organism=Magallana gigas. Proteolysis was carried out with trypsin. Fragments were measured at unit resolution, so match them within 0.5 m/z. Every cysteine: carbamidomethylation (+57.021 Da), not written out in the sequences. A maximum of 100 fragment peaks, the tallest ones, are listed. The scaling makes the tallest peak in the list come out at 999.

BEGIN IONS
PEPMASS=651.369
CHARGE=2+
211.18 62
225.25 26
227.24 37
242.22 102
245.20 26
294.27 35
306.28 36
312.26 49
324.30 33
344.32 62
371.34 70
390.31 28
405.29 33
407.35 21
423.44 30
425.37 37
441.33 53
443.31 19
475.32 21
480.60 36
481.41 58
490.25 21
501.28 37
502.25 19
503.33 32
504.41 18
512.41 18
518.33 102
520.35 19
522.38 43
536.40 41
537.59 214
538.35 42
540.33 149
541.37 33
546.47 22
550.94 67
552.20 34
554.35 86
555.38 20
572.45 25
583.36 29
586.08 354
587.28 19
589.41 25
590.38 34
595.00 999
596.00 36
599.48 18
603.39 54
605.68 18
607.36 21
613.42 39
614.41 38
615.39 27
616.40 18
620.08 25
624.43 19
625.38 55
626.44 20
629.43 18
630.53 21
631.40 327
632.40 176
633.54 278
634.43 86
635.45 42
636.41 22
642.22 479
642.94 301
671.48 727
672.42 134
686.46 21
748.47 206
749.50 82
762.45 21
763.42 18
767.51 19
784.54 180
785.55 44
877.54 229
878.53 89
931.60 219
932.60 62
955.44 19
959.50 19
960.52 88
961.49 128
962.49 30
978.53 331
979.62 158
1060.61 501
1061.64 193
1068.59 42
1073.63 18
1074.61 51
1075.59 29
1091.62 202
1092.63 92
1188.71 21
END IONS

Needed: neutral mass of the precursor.
Applying (m/z − 1.00728) × 2 yields 1300.723 Da.

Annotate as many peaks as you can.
{"405.29": "y3+ +VMR", "552.20": "y4+ +F", "748.47": "y6+ +VP", "877.54": "y7+ +E", "978.53": "y8+ +T", "1091.62": "y9+ +L", "1188.71": "y10+ +P", "595.00": "y10++", "211.18": "b2+ +IP", "324.30": "b3+ +L", "425.37": "b4+ +T", "554.35": "b5+ +E", "960.52": "y8-H2O+", "961.49": "y8-NH3+", "1074.61": "y9-NH3+", "537.59": "y9-H2O++", "586.08": "y10-H2O++", "407.35": "b4-H2O+", "536.40": "b5-H2O+", "642.22": "precursor-H2O++", "555.38": "b5+ M+1", "749.50": "y6+ M+1", "878.53": "y7+ M+1", "962.49": "y8-NH3+ M+1", "979.62": "y8+ M+1", "1075.59": "y9-NH3+ M+1", "1092.63": "y9+ M+1"}

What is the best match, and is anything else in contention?
IPLTEVPFVMR
Match probability: 99%